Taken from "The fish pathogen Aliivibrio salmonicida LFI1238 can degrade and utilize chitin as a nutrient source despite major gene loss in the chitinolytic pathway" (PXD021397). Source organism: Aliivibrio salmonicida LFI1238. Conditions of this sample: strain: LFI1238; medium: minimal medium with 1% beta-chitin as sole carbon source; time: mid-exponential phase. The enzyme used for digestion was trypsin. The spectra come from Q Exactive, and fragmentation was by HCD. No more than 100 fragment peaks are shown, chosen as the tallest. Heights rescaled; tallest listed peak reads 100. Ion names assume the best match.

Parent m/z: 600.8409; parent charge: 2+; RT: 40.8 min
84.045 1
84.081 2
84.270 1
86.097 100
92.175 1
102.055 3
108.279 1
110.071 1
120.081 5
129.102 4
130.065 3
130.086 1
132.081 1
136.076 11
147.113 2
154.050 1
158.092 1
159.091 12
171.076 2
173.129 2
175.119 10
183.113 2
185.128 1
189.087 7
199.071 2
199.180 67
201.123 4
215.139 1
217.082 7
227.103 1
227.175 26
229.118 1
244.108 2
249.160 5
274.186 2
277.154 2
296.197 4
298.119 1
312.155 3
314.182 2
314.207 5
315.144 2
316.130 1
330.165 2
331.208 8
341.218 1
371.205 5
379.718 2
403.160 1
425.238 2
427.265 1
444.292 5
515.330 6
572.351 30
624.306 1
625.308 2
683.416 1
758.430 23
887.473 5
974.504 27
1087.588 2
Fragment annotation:
- immonium E-H2O, 84.05
- immonium L/I, 86.10
- immonium E, 102.06
- y1-NH3, 158.09
- immonium W, 159.09
- internal LS-CO, 173.13
- y1, 175.12
- internal LS-H2O, 183.11
- internal AL, 185.13
- internal SE-CO, 189.09
- internal SE-H2O, 199.07
- a2, 199.18
- internal LS, 201.12
- internal SE, 217.08
- b2, 227.18
- internal WG, 244.11
- y2, 274.19
- b3-H2O, 296.20
- internal EW-H2O, 298.12
- internal LSE-H2O, 312.16
- y3-NH3, 314.18
- b3, 314.21
- internal WGA, 315.14
- internal EW, 316.13
- internal LSE, 330.17
- y3, 331.21
- internal ALGV, 341.22
- y7-NH3^2+, 371.21
- y7^2+, 379.72
- internal SEW, 403.16
- b4-H2O, 425.24
- y4-NH3, 427.27
- y4, 444.29
- y5, 515.33
- y6, 572.35
- y7, 758.43
- y8, 887.47
- y9, 974.50
- y10, 1087.59
Best match: LLSEWGALGVR - firm, 99%
Elemental formula: C55H89N15O15 | Mass error: +0.8 ppm | Explained intensity: 88% | Backbone bonds with an ion: 10 of 10 | Species: Aliivibrio salmonicida | Neutral mass: 1199.667 Da